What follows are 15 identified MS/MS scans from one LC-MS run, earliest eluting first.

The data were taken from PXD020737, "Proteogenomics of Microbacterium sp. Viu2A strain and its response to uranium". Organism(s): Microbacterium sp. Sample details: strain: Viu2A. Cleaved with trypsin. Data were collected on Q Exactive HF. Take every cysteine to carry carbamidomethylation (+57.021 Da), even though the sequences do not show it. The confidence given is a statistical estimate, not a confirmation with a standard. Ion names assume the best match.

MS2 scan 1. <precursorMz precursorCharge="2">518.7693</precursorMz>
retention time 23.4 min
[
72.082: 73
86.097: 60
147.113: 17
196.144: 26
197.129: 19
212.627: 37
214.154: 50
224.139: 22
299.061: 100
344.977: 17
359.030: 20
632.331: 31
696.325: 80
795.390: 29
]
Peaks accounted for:
| m/z | ion |
|---|---|
| 147.113 | y1 |
| 696.325 | y6 |
| 795.390 | y7 |
| 224.139 | b2-H2O |
| 214.154 | a2 |
| 72.082 | Imm-V |
| 86.097 | Imm-L/I |
Call: QLVAEM[Oxidation]TTK
Estimated probability: 90%
Other contenders: none found

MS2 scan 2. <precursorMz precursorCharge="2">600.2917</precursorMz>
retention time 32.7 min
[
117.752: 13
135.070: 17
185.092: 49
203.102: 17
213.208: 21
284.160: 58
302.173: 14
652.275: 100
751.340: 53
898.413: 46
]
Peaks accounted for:
| m/z | ion |
|---|---|
| 652.275 | y7 |
| 751.340 | y8 |
| 898.413 | y9 |
| 203.102 | b2 |
| 302.173 | b3 |
| 185.092 | b2-H2O |
| 284.160 | b3-H2O |
Call: TTVFVGSSGCGK
Estimated probability: 90%
Other contenders: none found

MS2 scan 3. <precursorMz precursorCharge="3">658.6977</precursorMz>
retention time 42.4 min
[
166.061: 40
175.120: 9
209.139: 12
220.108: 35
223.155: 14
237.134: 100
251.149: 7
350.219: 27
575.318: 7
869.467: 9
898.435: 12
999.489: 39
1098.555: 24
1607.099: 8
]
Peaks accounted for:
| m/z | ion |
|---|---|
| 175.120 | y1 |
| 575.318 | y5 |
| 898.435 | y8 |
| 999.489 | y9 |
| 1098.555 | y10 |
| 869.467 | y16^2 |
| 237.134 | b2 |
| 350.219 | b3 |
| 209.139 | a2 |
| 223.155 | internal-HI-CO |
| 251.149 | internal-HI |
Call: VHITSPIKVTGEHEATVR
Estimated probability: 90%
Other contenders: none found

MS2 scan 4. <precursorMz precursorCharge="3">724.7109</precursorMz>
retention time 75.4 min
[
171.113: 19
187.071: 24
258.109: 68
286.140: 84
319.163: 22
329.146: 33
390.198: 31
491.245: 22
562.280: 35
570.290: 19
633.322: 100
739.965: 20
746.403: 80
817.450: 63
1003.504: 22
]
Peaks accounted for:
| m/z | ion |
|---|---|
| 319.163 | y3 |
| 390.198 | y4 |
| 491.245 | y5 |
| 562.280 | y6 |
| 633.322 | y7 |
| 746.403 | y8 |
| 817.450 | y9 |
| 1003.504 | y11 |
| 171.113 | b2 |
| 286.140 | b3 |
| 570.290 | b7 |
| 187.071 | internal-AD |
| 258.109 | internal-ADA |
| 329.146 | internal-ADAA |
Call: VADAAAAVKADSVDAALAATAGDK
Estimated probability: 90%
Other contenders: none found

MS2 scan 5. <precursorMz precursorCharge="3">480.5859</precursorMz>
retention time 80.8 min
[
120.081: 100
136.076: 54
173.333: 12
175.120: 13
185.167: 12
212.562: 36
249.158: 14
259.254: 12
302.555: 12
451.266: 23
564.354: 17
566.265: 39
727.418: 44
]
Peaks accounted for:
| m/z | ion |
|---|---|
| 175.120 | y1 |
| 451.266 | y3 |
| 564.354 | y4 |
| 727.418 | y5 |
| 566.265 | b6 |
| 120.081 | Imm-F |
| 136.076 | Imm-Y |
Call: HGVSNAFYLYLR
Estimated probability: 90%
Other contenders: none found

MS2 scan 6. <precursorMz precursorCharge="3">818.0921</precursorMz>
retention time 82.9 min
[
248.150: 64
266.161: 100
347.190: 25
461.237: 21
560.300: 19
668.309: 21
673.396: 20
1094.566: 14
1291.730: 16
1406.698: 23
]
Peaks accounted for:
| m/z | ion |
|---|---|
| 347.190 | y3 |
| 461.237 | y4 |
| 560.300 | y5 |
| 673.396 | y6 |
| 1406.698 | y13 |
| 266.161 | b2 |
| 248.150 | b2-H2O |
| 668.309 | internal-PTFANH |
Call: HKPTFANHIDSGDFVIIVNAEK
Estimated probability: 90%
Other contenders: none found

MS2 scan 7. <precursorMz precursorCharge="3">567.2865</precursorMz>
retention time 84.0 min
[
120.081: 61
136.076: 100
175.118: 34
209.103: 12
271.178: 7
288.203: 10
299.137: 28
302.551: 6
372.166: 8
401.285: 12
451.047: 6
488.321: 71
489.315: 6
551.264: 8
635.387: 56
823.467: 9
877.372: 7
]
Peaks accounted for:
| m/z | ion |
|---|---|
| 175.118 | y1 |
| 288.203 | y2 |
| 401.285 | y3 |
| 488.321 | y4 |
| 635.387 | y5 |
| 823.467 | y7 |
| 271.178 | y2-NH3 |
| 299.137 | a2 |
| 209.103 | internal-AH |
| 372.166 | internal-YAH |
| 120.081 | Imm-F |
| 136.076 | Imm-Y |
Call: YYAHNLDSTFSLLR
Estimated probability: 90%
Other contenders: none found

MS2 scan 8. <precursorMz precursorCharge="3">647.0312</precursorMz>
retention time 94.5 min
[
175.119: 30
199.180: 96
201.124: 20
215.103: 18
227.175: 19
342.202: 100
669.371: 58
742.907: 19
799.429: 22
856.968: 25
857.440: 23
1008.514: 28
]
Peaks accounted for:
| m/z | ion |
|---|---|
| 175.119 | y1 |
| 669.371 | y12^2 |
| 742.907 | y13^2 |
| 799.429 | y14^2 |
| 856.968 | y15^2 |
| 227.175 | b2 |
| 342.202 | b3 |
| 1008.514 | y9-NH3 |
| 199.180 | a2 |
Call: LLDLFAQLPSDQRAPVR
Estimated probability: 90%
Other contenders: none found

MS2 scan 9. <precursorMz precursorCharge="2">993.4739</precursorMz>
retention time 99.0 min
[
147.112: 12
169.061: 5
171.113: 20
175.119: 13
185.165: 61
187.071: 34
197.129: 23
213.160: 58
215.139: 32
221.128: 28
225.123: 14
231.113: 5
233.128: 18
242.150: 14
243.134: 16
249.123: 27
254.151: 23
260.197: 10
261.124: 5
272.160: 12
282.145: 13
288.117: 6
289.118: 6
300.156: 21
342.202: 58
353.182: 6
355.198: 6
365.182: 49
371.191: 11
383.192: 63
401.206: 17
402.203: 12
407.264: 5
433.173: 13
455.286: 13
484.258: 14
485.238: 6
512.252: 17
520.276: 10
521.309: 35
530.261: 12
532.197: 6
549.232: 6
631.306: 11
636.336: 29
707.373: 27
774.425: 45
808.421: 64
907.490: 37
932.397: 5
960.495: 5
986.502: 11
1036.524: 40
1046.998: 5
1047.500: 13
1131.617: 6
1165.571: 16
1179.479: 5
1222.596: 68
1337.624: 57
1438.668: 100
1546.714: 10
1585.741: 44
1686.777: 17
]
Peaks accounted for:
| m/z | ion |
|---|---|
| 147.112 | y1 |
| 260.197 | y2 |
| 407.264 | y3 |
| 521.309 | y4 |
| 636.336 | y5 |
| 707.373 | y6 |
| 808.421 | y7 |
| 907.490 | y8 |
| 1036.524 | y9 |
| 1165.571 | y10 |
| 1222.596 | y11 |
| 1337.624 | y12 |
| 1438.668 | y13 |
| 1585.741 | y14 |
| 1686.777 | y15 |
| 187.071 | b2 |
| 300.156 | b3 |
| 401.206 | b4 |
| 169.061 | b2-H2O |
| 282.145 | b3-H2O |
| 383.192 | b4-H2O |
| 530.261 | b5-H2O |
| 631.306 | b6-H2O |
| 932.397 | b9-H2O |
| 272.160 | a3 |
| 171.113 | internal-GL |
| 197.129 | internal-LT-H2O |
| 215.139 | internal-LT |
| 221.128 | internal-TF-CO |
| 231.113 | internal-TF-H2O |
| 249.123 | internal-TF |
| 288.117 | internal-TAD |
Call: EGLTFTDGEEVTADNFIK
Estimated probability: 99%
Other contenders: none found

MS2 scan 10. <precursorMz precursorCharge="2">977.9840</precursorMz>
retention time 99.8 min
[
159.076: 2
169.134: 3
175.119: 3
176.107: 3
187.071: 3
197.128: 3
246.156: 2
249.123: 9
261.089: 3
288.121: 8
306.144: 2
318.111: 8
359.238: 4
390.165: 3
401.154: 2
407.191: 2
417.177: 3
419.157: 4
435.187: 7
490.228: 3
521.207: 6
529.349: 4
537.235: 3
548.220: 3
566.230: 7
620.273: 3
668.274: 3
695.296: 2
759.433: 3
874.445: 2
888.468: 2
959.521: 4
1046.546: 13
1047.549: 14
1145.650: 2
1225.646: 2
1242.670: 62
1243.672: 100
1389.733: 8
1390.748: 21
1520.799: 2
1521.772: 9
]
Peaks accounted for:
| m/z | ion |
|---|---|
| 175.119 | y1 |
| 246.156 | y2 |
| 359.238 | y3 |
| 529.349 | y5 |
| 759.433 | y7 |
| 888.468 | y8 |
| 959.521 | y9 |
| 1046.546 | y10 |
| 1242.670 | y12 |
| 1389.733 | y13 |
| 249.123 | b2 |
| 306.144 | b3 |
| 435.187 | b4 |
| 566.230 | b5 |
| 1225.646 | y12-NH3 |
| 417.177 | b4-H2O |
| 548.220 | b5-H2O |
| 695.296 | b6-H2O |
| 407.191 | a4 |
| 159.076 | internal-TG |
| 169.134 | internal-PV-CO |
| 187.071 | internal-GE |
| 197.128 | internal-PV |
| 261.089 | internal-EM |
| 318.111 | internal-GEM |
| 419.157 | internal-TGEM |
| 1047.549 | y10 M+1 |
Call: FTGEMFPVSAETEAVIAR
Estimated probability: 99%
Other contenders: none found

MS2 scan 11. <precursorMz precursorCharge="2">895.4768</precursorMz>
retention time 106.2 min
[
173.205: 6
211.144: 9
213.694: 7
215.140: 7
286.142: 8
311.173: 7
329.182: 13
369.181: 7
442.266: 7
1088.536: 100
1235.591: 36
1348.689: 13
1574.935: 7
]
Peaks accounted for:
| m/z | ion |
|---|---|
| 1088.536 | y10 |
| 1348.689 | y12 |
| 329.182 | b3 |
| 442.266 | b4 |
| 311.173 | b3-H2O |
| 215.140 | internal-TL |
Call: LNTLLFPAPTAEFAER
Estimated probability: 90%
Other contenders: none found

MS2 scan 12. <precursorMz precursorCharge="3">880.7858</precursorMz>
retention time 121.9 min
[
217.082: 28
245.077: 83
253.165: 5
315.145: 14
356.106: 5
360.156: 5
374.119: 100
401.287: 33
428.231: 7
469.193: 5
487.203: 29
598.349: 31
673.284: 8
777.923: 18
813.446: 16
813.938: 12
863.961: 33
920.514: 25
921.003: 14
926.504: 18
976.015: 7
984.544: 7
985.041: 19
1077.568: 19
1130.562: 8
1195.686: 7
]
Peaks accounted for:
| m/z | ion |
|---|---|
| 401.287 | y3 |
| 926.504 | y8 |
| 1195.686 | y10 |
| 598.349 | y10^2 |
| 777.923 | y13^2 |
| 813.446 | y14^2 |
| 863.961 | y15^2 |
| 920.514 | y16^2 |
| 984.544 | y17^2 |
| 1077.568 | y18^2 |
| 245.077 | b2 |
| 374.119 | b3 |
| 487.203 | b4 |
| 673.284 | b5 |
| 976.015 | y17-NH3^2 |
| 356.106 | b3-H2O |
| 469.193 | b4-H2O |
| 217.082 | a2 |
| 315.145 | internal-WQ |
| 360.156 | internal-PFD |
| 428.231 | internal-LWQ |
Call: DEELWQLTAPFDLRPQGQDIIR
Estimated probability: 99%
Other contenders: none found

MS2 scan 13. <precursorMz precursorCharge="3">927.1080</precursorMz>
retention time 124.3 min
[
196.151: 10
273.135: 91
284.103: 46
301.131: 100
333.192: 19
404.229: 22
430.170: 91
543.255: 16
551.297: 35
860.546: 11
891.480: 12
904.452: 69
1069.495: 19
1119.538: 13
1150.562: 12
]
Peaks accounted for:
| m/z | ion |
|---|---|
| 333.192 | y2 |
| 404.229 | y3 |
| 551.297 | y4 |
| 1069.495 | y18^2 |
| 301.131 | b2 |
| 430.170 | b3 |
| 543.255 | b4 |
| 284.103 | b2-NH3 |
| 1150.562 | b10-H2O |
| 273.135 | a2 |
Call: NWELVSGERPSDEEMENLIFAWK
Estimated probability: 90%
Other contenders: none found

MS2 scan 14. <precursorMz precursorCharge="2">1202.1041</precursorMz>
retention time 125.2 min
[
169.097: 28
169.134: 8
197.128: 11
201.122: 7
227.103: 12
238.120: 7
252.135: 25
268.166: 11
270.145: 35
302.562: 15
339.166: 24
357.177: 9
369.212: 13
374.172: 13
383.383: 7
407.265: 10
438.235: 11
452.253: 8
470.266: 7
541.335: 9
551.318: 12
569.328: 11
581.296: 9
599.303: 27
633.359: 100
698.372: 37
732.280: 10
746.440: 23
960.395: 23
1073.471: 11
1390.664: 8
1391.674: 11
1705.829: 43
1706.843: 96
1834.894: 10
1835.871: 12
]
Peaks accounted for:
| m/z | ion |
|---|---|
| 407.265 | y3 |
| 633.359 | y5 |
| 746.440 | y6 |
| 1390.664 | y12 |
| 1705.829 | y15 |
| 197.128 | b2 |
| 268.166 | b3 |
| 369.212 | b4 |
| 569.328 | b6 |
| 698.372 | b7 |
| 438.235 | b5-H2O |
| 551.318 | b6-H2O |
| 169.134 | a2 |
| 541.335 | a6 |
| 169.097 | internal-PA |
| 201.122 | internal-SI |
| 227.103 | internal-EP |
| 252.135 | internal-PAT-H2O |
| 270.145 | internal-PAT |
| 357.177 | internal-PATS |
| 374.172 | internal-PEF |
| 599.303 | internal-PATSIE |
| 1391.674 | y12 M+1 |
Call: VPATSIEPAFADDDIDIPEFLK
Estimated probability: 90%
Other contenders: none found

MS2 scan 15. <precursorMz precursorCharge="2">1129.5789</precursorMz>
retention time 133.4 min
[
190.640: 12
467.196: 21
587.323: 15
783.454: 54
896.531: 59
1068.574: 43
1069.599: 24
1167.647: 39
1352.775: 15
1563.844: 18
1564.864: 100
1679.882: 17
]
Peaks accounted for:
| m/z | ion |
|---|---|
| 587.323 | y5 |
| 783.454 | y7 |
| 896.531 | y8 |
| 1068.574 | y10 |
| 1167.647 | y11 |
| 1563.844 | y15 |
| 467.196 | b4 |
Call: FGFDIDPDALVGDLPVGVQQR
Estimated probability: 90%
Other contenders: none found